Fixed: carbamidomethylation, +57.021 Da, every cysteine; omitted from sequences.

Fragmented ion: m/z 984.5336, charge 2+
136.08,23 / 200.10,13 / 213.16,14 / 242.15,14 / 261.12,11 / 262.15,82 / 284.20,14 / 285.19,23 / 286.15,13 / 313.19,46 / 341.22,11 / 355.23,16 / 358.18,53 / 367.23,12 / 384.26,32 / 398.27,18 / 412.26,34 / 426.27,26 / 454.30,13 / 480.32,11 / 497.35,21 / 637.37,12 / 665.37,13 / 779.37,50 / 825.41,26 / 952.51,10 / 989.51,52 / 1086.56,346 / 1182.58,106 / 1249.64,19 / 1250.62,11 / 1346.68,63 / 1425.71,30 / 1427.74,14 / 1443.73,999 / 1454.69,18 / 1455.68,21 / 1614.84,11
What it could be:
#1 LVAAGLPPYPPLPAAYDSR (99%)
PTMs: none | Monoisotopic mass: 1967.0516 Da | Protein match: Probable splicing factor, arginine/serine-rich 7 (LOC113503821, A0A7E5WLV7) | Residues: 146-164 | Species: Trichoplusia ni | Measured neutral mass: 1967.053 Da | Residues whose order the peaks leave open: L1-V2, P11-L12, P13-D17, S18-R19
Peak annotations:
136.08,23 = immonium Y / 200.10,13 = int. AAG / 213.16,14 = b2+ / 242.15,14 = int. VAA / 261.12,11 = int. PY / 262.15,82 = y2+ / 284.20,14 = b3+ / 285.19,23 = none / 286.15,13 = none / 313.19,46 = int. AAGL / 341.22,11 = none / 355.23,16 = b4+ / 358.18,53 = int. PPY / 367.23,12 = none / 384.26,32 = a5+ / 398.27,18 = none / 412.26,34 = b5+ / 426.27,26 = none / 454.30,13 = none / 480.32,11 = none / 497.35,21 = none / 637.37,12 = none / 665.37,13 = int. PPYPPL / 779.37,50 = y7+ / 825.41,26 = none / 952.51,10 = none / 989.51,52 = y9+ / 1086.56,346 = y10+ / 1182.58,106 = none / 1249.64,19 = y11+ / 1250.62,11 = none / 1346.68,63 = y12+ / 1425.71,30 = y13-H2O+ / 1427.74,14 = none / 1443.73,999 = y13+ / 1454.69,18 = none / 1455.68,21 = none / 1614.84,11 = none

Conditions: Organisms in this study: Spodoptera frugiperda and Trichoplusia ni. enzyme=trypsin. Note that fragments of known charge are reported as if singly charged.